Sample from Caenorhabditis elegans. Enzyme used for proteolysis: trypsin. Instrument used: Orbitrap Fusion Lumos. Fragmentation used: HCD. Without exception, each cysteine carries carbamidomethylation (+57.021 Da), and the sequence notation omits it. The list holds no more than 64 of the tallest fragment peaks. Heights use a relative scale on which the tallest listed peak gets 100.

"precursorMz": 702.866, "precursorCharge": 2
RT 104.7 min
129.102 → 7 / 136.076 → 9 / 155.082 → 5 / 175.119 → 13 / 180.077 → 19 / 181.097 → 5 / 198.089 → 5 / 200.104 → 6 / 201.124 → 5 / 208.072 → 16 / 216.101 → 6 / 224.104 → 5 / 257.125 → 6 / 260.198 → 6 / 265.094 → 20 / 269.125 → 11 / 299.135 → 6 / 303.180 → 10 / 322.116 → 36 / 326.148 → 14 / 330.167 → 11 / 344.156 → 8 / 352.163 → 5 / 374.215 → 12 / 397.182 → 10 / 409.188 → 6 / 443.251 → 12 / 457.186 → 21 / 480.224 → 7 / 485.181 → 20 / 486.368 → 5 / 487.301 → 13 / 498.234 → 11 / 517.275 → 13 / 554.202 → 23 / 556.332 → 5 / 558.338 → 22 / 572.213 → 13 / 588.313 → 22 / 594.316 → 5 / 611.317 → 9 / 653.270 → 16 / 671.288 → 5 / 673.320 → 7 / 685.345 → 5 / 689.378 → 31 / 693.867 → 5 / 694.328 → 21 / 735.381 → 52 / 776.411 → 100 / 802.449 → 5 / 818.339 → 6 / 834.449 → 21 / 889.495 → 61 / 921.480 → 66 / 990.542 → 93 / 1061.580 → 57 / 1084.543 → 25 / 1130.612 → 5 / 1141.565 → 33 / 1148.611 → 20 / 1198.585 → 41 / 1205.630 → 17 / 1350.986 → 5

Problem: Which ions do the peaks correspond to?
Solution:
mz,ion
175.119,y(1)
303.180,y(3)
374.215,y(4)
487.301,y(5)
558.338,y(6)
689.378,y(7)
776.411,y(8)
889.495,y(9)
990.542,y(10)
1061.580,y(11)
1148.611,y(12)
1205.630,y(13)
200.104,b(3)
257.125,b(4)
344.156,b(5)
1130.612,y(12)-H2O
594.316,y(13)-H2O++
326.148,b(5)-H2O
397.182,b(6)-H2O
498.234,b(7)-H2O
611.317,b(8)-H2O
1084.543,b(13)-H2O
1141.565,b(14)-H2O
693.867,parent-H2O++
198.089,int AGS-H2O
201.124,int LS
216.101,int AGS

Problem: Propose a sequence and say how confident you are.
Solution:
1. AGAGSATLSMALAGAR (confidence 99%)

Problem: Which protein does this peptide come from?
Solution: Malate dehydrogenase, mitochondrial (mdh-2, O02640), residues 246 to 261.

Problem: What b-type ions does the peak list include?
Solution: b3, b4 and b5.

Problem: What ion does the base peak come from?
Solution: The peak at m/z 776.411 is assigned to y(8), which represents the last 8 residues (SMALAGAR), charge 1+.

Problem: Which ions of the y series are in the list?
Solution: y1, y3, y4, y5, y6, y7, y8, y9, y10, y11, y12 and y13.